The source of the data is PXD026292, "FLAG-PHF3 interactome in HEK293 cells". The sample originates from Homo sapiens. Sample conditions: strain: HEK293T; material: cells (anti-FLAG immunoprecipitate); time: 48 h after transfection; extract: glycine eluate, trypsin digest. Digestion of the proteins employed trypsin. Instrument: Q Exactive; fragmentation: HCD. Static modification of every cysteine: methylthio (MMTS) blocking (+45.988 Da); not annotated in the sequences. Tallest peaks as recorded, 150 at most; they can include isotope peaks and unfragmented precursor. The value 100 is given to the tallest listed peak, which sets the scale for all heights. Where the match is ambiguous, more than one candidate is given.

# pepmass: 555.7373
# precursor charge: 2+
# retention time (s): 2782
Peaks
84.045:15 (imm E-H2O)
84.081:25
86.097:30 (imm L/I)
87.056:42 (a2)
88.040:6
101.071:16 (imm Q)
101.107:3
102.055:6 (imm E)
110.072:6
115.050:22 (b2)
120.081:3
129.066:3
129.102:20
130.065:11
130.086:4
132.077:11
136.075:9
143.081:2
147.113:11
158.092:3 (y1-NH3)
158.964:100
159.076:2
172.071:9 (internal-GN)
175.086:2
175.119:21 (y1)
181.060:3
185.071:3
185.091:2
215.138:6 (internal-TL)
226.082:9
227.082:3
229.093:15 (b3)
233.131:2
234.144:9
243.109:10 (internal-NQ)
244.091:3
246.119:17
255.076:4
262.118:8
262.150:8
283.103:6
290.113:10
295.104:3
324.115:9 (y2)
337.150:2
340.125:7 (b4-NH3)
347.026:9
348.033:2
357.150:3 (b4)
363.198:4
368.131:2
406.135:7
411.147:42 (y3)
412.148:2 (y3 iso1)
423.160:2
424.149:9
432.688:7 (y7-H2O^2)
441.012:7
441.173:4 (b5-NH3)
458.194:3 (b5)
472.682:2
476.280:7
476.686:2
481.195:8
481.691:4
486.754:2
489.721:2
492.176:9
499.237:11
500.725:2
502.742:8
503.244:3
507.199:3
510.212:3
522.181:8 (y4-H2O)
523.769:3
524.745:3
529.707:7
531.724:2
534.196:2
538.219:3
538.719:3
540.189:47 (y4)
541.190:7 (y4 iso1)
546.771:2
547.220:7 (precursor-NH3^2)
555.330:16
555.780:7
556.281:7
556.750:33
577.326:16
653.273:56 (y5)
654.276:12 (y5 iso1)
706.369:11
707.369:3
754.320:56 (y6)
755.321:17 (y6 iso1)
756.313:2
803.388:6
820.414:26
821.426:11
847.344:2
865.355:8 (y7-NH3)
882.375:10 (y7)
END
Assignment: GGNQTLESCR (prob. 99%)
Elemental formula: C41H71N15O17S2; Calculated mass: 1109.4594 Da; Error: +0.6 ppm; Bonds covered: 8 of 9; Protein: Desmocollin-3 (DSC3, Q14574); Protein positions: 784-793; Protein's organism: Homo sapiens; Observed mass: 1109.460 Da